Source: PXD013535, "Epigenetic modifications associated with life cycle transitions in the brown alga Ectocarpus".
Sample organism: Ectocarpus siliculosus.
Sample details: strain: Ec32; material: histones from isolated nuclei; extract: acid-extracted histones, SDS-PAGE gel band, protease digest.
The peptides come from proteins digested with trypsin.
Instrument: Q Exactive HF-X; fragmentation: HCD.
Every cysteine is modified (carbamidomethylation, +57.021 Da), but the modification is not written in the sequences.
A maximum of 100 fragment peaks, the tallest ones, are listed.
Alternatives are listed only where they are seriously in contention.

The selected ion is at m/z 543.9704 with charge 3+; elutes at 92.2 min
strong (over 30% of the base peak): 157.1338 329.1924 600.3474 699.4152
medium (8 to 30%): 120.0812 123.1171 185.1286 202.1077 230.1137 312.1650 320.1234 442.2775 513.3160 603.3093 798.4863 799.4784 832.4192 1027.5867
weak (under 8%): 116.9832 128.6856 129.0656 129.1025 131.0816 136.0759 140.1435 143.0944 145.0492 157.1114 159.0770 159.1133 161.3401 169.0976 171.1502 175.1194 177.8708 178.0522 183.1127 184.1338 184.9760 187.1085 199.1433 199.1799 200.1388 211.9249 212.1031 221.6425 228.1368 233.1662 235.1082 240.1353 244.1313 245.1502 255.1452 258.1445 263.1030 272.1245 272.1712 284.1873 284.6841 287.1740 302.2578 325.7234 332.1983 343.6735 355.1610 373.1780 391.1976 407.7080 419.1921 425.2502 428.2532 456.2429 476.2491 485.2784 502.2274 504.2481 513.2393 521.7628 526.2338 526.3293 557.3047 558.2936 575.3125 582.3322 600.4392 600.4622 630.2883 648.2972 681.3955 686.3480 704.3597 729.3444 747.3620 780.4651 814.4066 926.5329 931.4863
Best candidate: ALFDGVTQVVSALGPR (confidence 0.99)
Precursor error: +0.5 ppm; Intensity explained: 75%; Cleavages seen: 13 of 15; Protein match: NADH:ubiquinone oxidoreductase complex I (Esi_0013_0187, D8LEE1); Measured neutral mass: 1628.889 Da; Order not fixed by the main ion series: A1-L2, D4-G5
Fragment annotation: y6 = 600.35, y7 = 699.42, a2 = 157.13, y3 = 329.19, b2 = 185.13, y4 = 442.28, y8 = 798.49, y5 = 513.32, imm F = 120.08, int TQ = 230.11, b6 = 603.31, y10 = 1027.59, b8 = 832.42, y3-17 = 312.17, int FDG = 320.12, y1 = 175.12, y9 = 926.53, y2-17 = 255.15, b8-18 = 814.41, int TQ-18 = 212.10, int GVT-18 = 240.14, int FD = 263.10, b9 = 931.49, b7-18 = 686.35, y2 = 272.17, int FDGV = 419.19, y4-17 = 425.25, int VS = 187.11, int FD-28 = 235.11, b5 = 504.25, int SA-28 = 131.08, int VTQV = 428.25, b7 = 704.36, y4^2 = 221.64, b3 = 332.20, y7-18 = 681.40, int SA = 159.08, int DGV = 272.12, int VS-18 = 169.10, y6-18 = 582.33, int GVT = 258.14, y8-18 = 780.47, a5 = 476.25, int VS-28 = 159.11, int VV-28 = 171.15, int VV = 199.14